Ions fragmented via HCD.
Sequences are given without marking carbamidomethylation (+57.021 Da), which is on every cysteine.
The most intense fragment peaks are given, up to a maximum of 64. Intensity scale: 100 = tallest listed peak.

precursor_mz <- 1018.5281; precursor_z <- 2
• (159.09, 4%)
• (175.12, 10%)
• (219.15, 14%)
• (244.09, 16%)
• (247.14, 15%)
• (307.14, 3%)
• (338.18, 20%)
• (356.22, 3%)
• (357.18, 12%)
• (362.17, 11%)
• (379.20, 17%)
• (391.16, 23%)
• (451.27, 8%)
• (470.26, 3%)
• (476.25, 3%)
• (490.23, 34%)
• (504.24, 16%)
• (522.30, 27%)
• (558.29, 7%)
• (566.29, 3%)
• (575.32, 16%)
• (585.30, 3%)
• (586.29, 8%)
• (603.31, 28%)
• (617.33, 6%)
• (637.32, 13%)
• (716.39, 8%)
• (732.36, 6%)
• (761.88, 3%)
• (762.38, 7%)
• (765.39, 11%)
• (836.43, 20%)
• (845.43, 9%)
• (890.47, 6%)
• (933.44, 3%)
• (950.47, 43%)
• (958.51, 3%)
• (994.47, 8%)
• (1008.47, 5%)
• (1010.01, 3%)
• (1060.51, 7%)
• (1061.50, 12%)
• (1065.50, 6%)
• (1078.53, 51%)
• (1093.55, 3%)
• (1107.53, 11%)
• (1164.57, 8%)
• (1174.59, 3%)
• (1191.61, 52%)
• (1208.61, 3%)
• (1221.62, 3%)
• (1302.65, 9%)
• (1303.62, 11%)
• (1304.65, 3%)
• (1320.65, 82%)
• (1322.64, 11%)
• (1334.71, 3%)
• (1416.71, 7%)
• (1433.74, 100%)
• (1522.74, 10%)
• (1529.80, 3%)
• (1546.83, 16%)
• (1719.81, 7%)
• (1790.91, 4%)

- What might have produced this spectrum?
  VFDQIIELQNAQDAIYR
Certainty: 0.99

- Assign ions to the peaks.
  1433.74	y12
1320.65	y11
1191.61	y10
1078.53	y9
950.47	y8
490.23	b4
603.31	b5
522.30	y4
391.16	int FDQ
836.43	y7
338.18	y2
1546.83	y13
244.09	int DQ
575.32	a5
504.24	int FDQI
247.14	b2
219.15	a2
637.32	y5
1061.50	y9-NH3
357.18	int DQI
362.17	b3
765.39	y6
1303.62	y11-NH3
175.12	y1
845.43	b7
1302.65	y11-H2O
451.27	y3
586.29	b5-NH3
1416.71	y12-NH3
1060.51	y9-H2O
585.30	b5-H2O
933.44	y8-NH3
356.22	int IIE
470.26	int DQII
1010.01	prec-NH3^2
1529.80	y13-NH3
1174.59	y10-NH3
958.51	b8

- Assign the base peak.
  You are looking at y12 at m/z 1433.74, which corresponds to the last 12 residues (IELQNAQDAIYR), charge 1+.

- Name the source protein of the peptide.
  Gamma-tubulin complex component 3 (TUBGCP3, Q96CW5), residues 778 to 794.